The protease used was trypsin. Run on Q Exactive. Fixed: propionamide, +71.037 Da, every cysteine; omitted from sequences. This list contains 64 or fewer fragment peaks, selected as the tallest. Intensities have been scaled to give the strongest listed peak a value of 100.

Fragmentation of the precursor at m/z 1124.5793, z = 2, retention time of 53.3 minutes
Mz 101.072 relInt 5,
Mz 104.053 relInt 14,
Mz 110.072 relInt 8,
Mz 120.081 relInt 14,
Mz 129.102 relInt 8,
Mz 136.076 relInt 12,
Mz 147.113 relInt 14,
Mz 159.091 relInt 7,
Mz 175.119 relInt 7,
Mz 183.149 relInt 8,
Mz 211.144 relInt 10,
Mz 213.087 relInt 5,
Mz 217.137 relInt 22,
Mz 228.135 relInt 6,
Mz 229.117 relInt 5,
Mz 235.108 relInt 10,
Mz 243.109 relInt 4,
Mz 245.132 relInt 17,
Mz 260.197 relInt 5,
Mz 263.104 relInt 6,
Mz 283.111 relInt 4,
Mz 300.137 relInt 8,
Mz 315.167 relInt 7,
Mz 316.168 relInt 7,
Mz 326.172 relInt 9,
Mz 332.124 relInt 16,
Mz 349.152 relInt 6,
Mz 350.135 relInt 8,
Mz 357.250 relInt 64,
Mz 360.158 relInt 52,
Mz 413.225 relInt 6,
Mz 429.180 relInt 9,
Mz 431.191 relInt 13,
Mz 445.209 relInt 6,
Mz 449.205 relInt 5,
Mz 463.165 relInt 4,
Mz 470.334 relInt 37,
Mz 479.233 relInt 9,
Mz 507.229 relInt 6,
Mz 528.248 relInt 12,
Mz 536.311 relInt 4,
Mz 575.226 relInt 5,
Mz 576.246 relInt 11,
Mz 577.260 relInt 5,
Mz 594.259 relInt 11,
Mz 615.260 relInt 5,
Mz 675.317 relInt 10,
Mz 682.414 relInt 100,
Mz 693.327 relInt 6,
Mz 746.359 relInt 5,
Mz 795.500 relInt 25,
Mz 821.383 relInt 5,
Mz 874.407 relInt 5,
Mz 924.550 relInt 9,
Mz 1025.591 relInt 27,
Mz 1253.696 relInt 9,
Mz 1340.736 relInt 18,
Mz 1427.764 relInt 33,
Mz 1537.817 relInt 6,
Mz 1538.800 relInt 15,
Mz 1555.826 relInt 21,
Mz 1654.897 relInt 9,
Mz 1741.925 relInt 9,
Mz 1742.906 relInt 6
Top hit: MLDFSVQSSEVTELPDLPLK [0.99]
Explained intensity: 82%
Bonds covered: 16 of 19
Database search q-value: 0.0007
Observed mass: 2247.144 Da
Residues the ladder does not order: M1-L2, E10-V11, P15-D16
Assignments: y1 at 147.113; y2 at 260.197; y3 at 357.250; y4 at 470.334; y6 at 682.414; y7 at 795.500; y8 at 924.550; y9 at 1025.591; y11 at 1253.696; y12 at 1340.736; y13 at 1427.764; y14 at 1555.826; y15 at 1654.897; y16 at 1741.925; b2 at 245.132; b3 at 360.158; b4 at 507.229; b5 at 594.259; b6 at 693.327; b7 at 821.383; y1-H2O at 129.102; y14-H2O at 1537.817; y14-NH3 at 1538.800; b5-H2O at 576.246; b6-H2O at 675.317; a2 at 217.137; a4 at 479.233; internal-LP-CO at 183.149; internal-LP at 211.144; internal-PD at 213.087; internal-VQ at 228.135; internal-LD at 229.117; internal-FS at 235.108; internal-DF at 263.104; internal-SVQ at 315.167; internal-LPD at 326.172; internal-DFS-H2O at 332.124; internal-DFS at 350.135; internal-DFSV at 449.205; internal-PDLPL at 536.311; imm Q at 101.072; imm M at 104.053; imm F at 120.081